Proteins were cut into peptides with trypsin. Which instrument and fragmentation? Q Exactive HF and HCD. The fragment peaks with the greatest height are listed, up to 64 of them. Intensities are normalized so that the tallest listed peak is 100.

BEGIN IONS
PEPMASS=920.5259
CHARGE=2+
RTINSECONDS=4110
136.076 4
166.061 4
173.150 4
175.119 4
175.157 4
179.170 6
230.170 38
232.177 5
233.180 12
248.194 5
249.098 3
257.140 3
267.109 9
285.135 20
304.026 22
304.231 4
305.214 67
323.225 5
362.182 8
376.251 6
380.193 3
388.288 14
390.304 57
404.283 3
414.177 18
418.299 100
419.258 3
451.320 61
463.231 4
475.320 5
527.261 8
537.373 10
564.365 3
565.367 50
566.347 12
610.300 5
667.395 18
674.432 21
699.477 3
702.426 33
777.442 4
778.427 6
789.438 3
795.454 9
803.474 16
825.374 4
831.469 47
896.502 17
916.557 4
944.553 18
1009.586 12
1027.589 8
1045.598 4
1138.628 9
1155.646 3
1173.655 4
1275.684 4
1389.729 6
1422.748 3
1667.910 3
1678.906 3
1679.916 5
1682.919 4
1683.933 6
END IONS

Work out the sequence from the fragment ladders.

With m/z 920.5259 and charge 2+, the precursor has a neutral mass of 1839.037 Da.

y series (read from the C-terminus; start 19.018, water plus a proton):
y1 451.320: +432.302 = K(+304.21)
y2 566.347: +115.027 = D
y3 667.395: +101.048 = T
y4 795.454: +128.059 = Q
y5 896.502: +101.048 = T
y6 1009.586: +113.084 = L/I
y7 1138.628: +129.042 = E
y8 1275.684: +137.056 = H
y9 1422.748: +147.064 = F
How far from the last y ion to MH+? 417.30 = L/I with the terminal +304.21

b series (read from the N-terminus; start 1.007, a proton):
b1 418.299: +417.292 = L/I with the terminal +304.21
b2 565.367: +147.068 = F
b3 702.426: +137.059 = H
b4 831.469: +129.043 = E
b5 944.553: +113.084 = L/I
b6 1045.598: +101.045 = T
b7 1173.655: +128.057 = Q
b9 1389.729: +216.074 = a mass that would fit D + T, or E + S
Difference between MH+ less water and the last b ion: 432.30 = K(+304.21)

(+304.21)-IFHELTQTDK(+304.21) matches; calculated mass 1839.039 Da. The steps do not tell L from I, so the letters chosen there are not shown by the ladders.

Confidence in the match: 99%
Peak assignments: 451.320 y1 | 566.347 y2 | 667.395 y3 | 795.454 y4 | 896.502 y5 | 1009.586 y6 | 1138.628 y7 | 1275.684 y8 | 1422.748 y9 | 418.299 b1 | 565.367 b2 | 702.426 b3 | 831.469 b4 | 944.553 b5 | 1045.598 b6 | 1173.655 b7 | 1389.729 b9 | 777.442 y4-H2O | 778.427 y4-NH3 | 1027.589 b6-H2O | 1155.646 b7-H2O | 390.304 a1 | 537.373 a2 | 674.432 a3 | 803.474 a4 | 916.557 a5 | 249.098 int(HE-H2O) | 257.140 int(FH-CO) | 267.109 int(HE) | 285.135 int(FH) | 362.182 int(HEL-H2O) | 380.193 int(HEL) | 414.177 int(FHE) | 527.261 int(FHEL) | 305.214 intact tag